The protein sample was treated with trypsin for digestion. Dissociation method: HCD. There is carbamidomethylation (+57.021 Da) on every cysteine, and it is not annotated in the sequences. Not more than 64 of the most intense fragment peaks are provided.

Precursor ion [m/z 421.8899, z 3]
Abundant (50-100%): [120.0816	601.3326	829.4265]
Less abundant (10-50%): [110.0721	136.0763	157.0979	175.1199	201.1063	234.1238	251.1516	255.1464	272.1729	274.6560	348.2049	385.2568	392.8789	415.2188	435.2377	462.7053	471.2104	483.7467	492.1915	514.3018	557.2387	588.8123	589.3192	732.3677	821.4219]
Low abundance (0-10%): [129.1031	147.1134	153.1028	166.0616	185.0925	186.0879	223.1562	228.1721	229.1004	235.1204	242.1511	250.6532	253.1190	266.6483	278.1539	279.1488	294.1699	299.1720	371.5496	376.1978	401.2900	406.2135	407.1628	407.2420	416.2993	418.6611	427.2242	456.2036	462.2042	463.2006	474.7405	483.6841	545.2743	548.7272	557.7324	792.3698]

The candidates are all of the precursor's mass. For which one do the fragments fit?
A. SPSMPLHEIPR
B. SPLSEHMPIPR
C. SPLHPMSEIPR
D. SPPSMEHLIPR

Option: C; peptide: SPLHPMSEIPR. b and y ions matched to peaks: 7 for A, 7 for B, 14 for C and 6 for D.

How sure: 0.99
Peak labels:
110.0721	H immonium
157.0979	a2
175.1199	y1
185.0925	b2
201.1063	int(PM-CO)
223.1562	int(LH-CO)
229.1004	int(PM)
235.1204	int(HP)
251.1516	int(LH)
255.1464	y2-NH3
266.6483	b5++
272.1729	y2
348.2049	int(PLH)
385.2568	y3
392.8789	y10+++
406.2135	y7-H2O++
407.2420	a4
415.2188	y7++
435.2377	b4
474.7405	y8-H2O++
483.7467	y8++
514.3018	y4
545.2743	b10++
588.8123	y10++
589.3192	y10++ iso1
601.3326	y5
732.3677	y6
829.4265	y7